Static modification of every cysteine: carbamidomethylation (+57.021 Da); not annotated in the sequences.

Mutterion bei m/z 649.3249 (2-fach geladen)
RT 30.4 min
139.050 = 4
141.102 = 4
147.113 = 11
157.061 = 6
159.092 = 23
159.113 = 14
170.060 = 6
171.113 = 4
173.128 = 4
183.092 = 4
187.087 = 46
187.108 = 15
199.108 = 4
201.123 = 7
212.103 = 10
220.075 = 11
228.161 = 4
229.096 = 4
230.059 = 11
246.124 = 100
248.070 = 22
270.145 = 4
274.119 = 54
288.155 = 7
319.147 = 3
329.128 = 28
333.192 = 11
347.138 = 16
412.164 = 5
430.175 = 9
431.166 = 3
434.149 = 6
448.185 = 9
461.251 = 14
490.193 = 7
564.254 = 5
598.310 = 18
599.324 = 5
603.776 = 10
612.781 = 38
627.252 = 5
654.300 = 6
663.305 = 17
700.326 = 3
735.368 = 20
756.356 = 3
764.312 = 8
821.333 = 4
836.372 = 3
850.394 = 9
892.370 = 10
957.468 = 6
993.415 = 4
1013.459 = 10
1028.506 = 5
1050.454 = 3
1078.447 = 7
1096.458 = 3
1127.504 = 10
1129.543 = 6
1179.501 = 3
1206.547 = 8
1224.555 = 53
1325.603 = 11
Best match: APTAGFEAYVGSK - 0.90
Calculated mass: 1296.6350 Da | Precursor error: +0.2 ppm | Explained intensity: 7% | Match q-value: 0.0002 | Protein: CMP-N-acetylneuraminate-beta-galactosamide-alpha-2,3-sialyltransferase 1 (ST3GAL1, F6Q8K7) | Protein positions: 174-186 | Protein's organism: Equus caballus | Residues whose order the peaks leave open: A1-P2, G5-S12
Labelled peaks: 735.368: y7-H2O, 147.113: y1, 1129.543: y11, 957.468: y9, 1028.506: y10, 141.102: a2, 270.145: b3

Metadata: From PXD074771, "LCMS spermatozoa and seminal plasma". Taxonomy: Equus caballus. Sample conditions: material: seminal plasma. The protease used was trypsin. These are HCD spectra acquired on Q Exactive HF.